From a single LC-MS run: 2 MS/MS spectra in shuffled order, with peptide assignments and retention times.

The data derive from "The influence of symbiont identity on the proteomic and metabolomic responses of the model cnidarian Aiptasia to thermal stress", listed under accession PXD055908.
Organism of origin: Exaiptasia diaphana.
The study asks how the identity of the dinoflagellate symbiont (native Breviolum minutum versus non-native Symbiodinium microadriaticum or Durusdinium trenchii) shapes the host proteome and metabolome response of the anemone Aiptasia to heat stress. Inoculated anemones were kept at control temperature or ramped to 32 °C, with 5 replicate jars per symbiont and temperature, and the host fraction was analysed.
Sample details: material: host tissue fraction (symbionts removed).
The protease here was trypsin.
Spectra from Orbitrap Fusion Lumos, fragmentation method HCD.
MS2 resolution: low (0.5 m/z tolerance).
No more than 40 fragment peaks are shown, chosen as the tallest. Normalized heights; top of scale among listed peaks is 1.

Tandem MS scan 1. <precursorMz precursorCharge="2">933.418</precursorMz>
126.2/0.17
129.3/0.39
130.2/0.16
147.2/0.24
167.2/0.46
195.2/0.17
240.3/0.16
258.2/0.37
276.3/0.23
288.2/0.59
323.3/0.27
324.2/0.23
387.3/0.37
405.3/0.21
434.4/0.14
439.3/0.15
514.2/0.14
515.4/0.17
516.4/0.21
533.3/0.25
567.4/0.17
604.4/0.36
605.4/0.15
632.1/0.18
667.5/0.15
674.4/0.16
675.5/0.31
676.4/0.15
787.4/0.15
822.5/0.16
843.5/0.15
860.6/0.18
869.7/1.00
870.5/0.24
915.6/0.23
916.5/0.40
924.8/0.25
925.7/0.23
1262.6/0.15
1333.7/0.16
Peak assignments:
mz,ion
147.2,y1 +K
276.3,y2 +E
405.3,y3 +E
533.3,y4 +Q
604.4,y5 +A
675.5,y6 +A
822.5,y7 +F
869.7,y14++
323.3,b2 +KH[Carbamidomethyl]
567.4,b4 +ED
843.5,b6 +FE
1262.6,b10
632.1,b10++
1333.7,b11 +A
667.5,b11++
129.3,y1-H2O
258.2,y2-H2O
515.4,y4-H2O
434.4,b3-H2O
860.6,b14++ or y14-H2O++
924.8,precursor-H2O++
605.4,y5 isotope
676.4,y6 isotope
Suggested sequence: KH[Carbamidomethyl]EDFENSFAAQEEK
ID confidence: 85%
Recorded at 22.0 min

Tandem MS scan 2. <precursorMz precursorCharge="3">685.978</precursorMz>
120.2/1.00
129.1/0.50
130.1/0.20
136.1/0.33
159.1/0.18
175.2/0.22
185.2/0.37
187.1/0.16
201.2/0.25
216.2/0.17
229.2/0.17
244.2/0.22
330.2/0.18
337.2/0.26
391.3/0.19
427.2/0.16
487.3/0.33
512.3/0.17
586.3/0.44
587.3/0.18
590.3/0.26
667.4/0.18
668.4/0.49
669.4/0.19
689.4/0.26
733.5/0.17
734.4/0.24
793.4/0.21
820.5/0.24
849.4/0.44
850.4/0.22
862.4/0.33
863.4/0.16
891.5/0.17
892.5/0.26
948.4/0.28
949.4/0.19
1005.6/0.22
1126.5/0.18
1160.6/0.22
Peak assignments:
mz,ion
734.4,y6
849.4,y7 +D
948.4,y8 +V
244.2,b1 +[Carbamidomethyl]-W
487.3,b3 +NE
586.3,b4 +V
733.5,b5 +F
862.4,b6 +E
891.5,b14++
129.1,y1-H2O
216.2,a1
330.2,a2
120.2,F immonium
159.1,W immonium
587.3,b4 isotope
850.4,y7 isotope
863.4,b6 isotope
949.4,y8 isotope
Suggested sequence: [Carbamidomethyl]-WNEVFEVFVDNC[Carbamidomethyl]QGQK
ID confidence: 85%
Recorded at 68.1 min